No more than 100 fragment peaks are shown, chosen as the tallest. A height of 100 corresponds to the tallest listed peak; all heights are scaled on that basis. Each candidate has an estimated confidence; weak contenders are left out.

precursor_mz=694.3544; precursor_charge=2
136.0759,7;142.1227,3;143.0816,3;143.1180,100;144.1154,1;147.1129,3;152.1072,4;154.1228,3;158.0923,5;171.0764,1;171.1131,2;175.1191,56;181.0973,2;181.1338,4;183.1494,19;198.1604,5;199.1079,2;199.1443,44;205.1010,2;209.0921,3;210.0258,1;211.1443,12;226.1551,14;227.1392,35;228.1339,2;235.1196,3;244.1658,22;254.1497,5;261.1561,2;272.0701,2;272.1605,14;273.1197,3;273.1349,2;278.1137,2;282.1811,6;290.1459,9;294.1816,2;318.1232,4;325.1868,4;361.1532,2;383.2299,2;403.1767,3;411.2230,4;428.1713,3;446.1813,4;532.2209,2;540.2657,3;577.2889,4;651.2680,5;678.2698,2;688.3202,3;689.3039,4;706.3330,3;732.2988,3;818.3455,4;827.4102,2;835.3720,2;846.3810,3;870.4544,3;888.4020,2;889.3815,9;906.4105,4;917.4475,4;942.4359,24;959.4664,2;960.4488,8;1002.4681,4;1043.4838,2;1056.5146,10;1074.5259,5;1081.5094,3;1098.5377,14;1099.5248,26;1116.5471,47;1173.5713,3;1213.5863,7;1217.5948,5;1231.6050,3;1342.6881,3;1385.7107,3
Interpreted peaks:
143.12 → a1
175.12 → y1
1116.55 → y9
1099.52 → y9-NH3
244.17 → a2
183.15 → internal PL-CO
272.16 → b2
1098.54 → y9-H2O
211.14 → internal PL
290.15 → y2
889.38 → y7-NH3
1213.59 → b10
282.18 → internal PLA
254.15 → b2-H2O
158.09 → y1-NH3
1217.59 → y10
906.41 → y7
1002.47 → y8-NH3
577.29 → y4
411.22 → internal PLAE
689.30 → y5-NH3
818.35 → y6-NH3
706.33 → y5
688.32 → y5-H2O
540.27 → internal PLAEE
273.12 → y2-NH3
403.18 → internal MRD
888.40 → y7-H2O
835.37 → y6
171.11 → b1
199.11 → internal TP
532.22 → internal EMRD
181.10 → internal TP-H2O
383.23 → internal TPLA
Suggested sequence: (cam)-LTPLAEEMRDR - 0.90
Chemical formula: C57H98N18O20S
Theoretical neutral mass: 1386.6925 Da
Intensity explained: 62%
Cleavages seen: 8 of 10
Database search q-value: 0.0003
Measured neutral mass: 1386.694 Da

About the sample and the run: Species of origin: Equus caballus. Protease for the digest: trypsin. Analysis was carried out on Q Exactive.